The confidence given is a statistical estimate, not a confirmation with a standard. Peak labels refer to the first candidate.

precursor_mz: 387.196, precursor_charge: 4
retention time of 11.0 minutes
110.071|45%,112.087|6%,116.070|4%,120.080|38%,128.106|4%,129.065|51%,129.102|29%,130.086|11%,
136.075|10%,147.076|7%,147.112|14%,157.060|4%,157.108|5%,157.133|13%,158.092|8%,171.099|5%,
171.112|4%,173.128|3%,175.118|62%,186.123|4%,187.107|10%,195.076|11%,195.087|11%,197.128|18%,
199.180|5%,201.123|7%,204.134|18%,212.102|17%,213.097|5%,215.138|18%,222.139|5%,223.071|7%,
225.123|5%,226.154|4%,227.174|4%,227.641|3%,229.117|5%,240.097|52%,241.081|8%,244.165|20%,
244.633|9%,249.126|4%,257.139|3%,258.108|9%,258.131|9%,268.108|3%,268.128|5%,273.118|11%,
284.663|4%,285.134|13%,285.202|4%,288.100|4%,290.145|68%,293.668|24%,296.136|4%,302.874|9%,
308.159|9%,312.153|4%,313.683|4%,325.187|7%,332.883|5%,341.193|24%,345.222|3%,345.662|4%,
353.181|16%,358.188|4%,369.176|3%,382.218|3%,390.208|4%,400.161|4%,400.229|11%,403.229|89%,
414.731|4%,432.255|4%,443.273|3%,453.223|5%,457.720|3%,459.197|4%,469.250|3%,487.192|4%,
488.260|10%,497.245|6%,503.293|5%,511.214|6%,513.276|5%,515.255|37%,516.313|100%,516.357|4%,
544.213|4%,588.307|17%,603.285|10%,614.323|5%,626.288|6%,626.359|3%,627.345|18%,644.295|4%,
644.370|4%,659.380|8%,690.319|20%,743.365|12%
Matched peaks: immonium H 110.07 | immonium R-NH3 112.09 | immonium F 120.08 | y1-H2O 129.10 | y1-NH3 130.09 | y1 147.11 | y3++ 171.10 | y2-H2O 186.12 | y2-NH3 187.11 | y2 204.13 | y4++ 244.63 | b4-H2O++ 249.13 | b4++ 258.13 | b2 285.20 | y3 341.19 | y6++ 345.66 | b3-H2O 382.22 | int(DFH) 400.16 | b3 400.23 | y8-H2O++ 457.72 | int(SDFH) 487.19 | y4 488.26 | b4-H2O 497.25 | b4 515.26 | y5 603.29 | b5 614.32 | y6 690.32 | b6 743.37
Hits:
  RKDDVELSDFHGK	99%
Elemental formula: C66H104N20O23; Calculated mass: 1544.7583 Da; Matched intensity: 29%; Bonds covered: 11 of 12; Protein: Pyruvate dehydrogenase phosphatase regulatory subunit, mitochondrial (Pdpr, Q7TSQ8); Residues: 866-878; Order not shown by the fragments: R1-K2

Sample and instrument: Derived from Mus musculus. Recorded for this sample: genotype: wild type; treatment: IgG control pull-down. The proteins had been digested by trypsin. The instrument in this experiment was Q Exactive; ions were fragmented by HCD.